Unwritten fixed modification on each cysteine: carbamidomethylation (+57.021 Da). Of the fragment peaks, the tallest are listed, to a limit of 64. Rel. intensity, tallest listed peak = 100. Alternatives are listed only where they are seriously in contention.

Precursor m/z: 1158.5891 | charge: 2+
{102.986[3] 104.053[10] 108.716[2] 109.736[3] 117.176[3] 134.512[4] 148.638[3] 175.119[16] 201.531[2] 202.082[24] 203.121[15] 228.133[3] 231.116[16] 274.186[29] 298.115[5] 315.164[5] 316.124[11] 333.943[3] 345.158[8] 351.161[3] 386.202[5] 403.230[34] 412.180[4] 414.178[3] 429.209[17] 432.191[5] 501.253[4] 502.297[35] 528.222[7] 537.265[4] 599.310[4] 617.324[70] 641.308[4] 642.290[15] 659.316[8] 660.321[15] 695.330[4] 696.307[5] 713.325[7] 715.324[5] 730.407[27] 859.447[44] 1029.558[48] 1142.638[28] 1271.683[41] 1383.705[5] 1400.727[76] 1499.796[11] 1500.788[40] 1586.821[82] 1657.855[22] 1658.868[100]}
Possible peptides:
* MVNSNLASVEELK(+42.01)EIDVEVR (confident, 99%)
Backbone bonds with an ion: 17 of 19
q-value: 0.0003
Protein: Pyruvate dehydrogenase E1 component subunit alpha, somatic form, mitochondrial (Pdha1, P35486)
Protein positions: 324-343
Protein's organism: Mus musculus
Fragment matches: 104.053 (Imm-M) | 175.119 (y1) | 202.082 (internal NS) | 203.121 (a2) | 228.133 (internal NL) | 231.116 (b2) | 274.186 (y2) | 298.115 (internal NSN-H2O) | 315.164 (internal SNL) | 316.124 (internal NSN) | 345.158 (b3) | 386.202 (y3-NH3) | 403.230 (y3) | 414.178 (b4-H2O) | 429.209 (internal NSNL) | 432.191 (b4) | 502.297 (y4) | 528.222 (b5-H2O) | 599.310 (y5-H2O) | 617.324 (y5) | 641.308 (b6-H2O) | 642.290 (b6-NH3) | 659.316 (b6) | 713.325 (b7-NH3) | 730.407 (y6) | 859.447 (y7) | 1029.558 (y8) | 1142.638 (y9) | 1271.683 (y10) | 1383.705 (y11-NH3) | 1400.727 (y11) | 1499.796 (y12) | 1586.821 (y13) | 1657.855 (y14)

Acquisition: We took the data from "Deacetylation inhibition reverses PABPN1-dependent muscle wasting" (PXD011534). Organism: Mus musculus. The study asks how reduced PABPN1 levels cause muscle wasting by comparing proteome and acetylome of mouse muscles expressing shRNA against PABPN1 with control muscles. Acetylated peptides were enriched with anti-acetyl-lysine beads and analysed alongside total proteomes. Experimental condition: genotype: PABPN1 knockdown (shRNA); extract: acetyl-lysine peptide enrichment. The digestion used trypsin. The experiment used Q Exactive as its mass spectrometer.